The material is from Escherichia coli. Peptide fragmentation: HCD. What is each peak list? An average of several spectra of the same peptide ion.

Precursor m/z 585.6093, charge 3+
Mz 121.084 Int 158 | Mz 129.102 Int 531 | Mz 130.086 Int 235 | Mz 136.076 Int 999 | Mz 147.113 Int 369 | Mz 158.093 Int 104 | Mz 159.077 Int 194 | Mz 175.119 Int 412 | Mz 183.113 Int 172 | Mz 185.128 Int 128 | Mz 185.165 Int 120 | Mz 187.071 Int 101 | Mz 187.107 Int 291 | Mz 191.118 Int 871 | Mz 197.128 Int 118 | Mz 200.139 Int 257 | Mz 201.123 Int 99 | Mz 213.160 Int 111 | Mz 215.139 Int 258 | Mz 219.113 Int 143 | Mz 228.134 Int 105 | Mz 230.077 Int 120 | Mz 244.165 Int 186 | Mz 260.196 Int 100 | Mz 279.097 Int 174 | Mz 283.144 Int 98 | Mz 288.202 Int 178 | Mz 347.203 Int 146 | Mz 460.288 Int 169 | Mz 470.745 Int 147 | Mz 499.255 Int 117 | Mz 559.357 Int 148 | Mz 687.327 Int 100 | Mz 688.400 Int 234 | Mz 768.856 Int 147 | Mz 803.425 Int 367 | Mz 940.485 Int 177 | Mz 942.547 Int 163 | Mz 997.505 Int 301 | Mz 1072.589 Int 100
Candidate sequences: {"AFYDNFGHDEVLATR": "99%"}
Monoisotopic mass: 1753.8060 Da; Backbone bonds with an ion: 10 of 14; Stretches of unproven order: A1-F2, D4-F6, A13-T14
Fragment matches: 175.119 is y1; 347.203 is y3; 460.288 is y4; 559.357 is y5; 688.400 is y6; 803.425 is y7; 940.485 is y8; 470.745 is y8²⁺; 997.505 is y9; 499.255 is y9²⁺; 687.327 is y12²⁺; 768.856 is y13²⁺; 219.113 is b2; 158.093 is y1-NH3; 191.118 is a2; 185.128 is int. LA; 185.165 is int. VL-CO; 213.160 is int. VL; 230.077 is int. DN; 279.097 is int. YD; 136.076 is immonium Y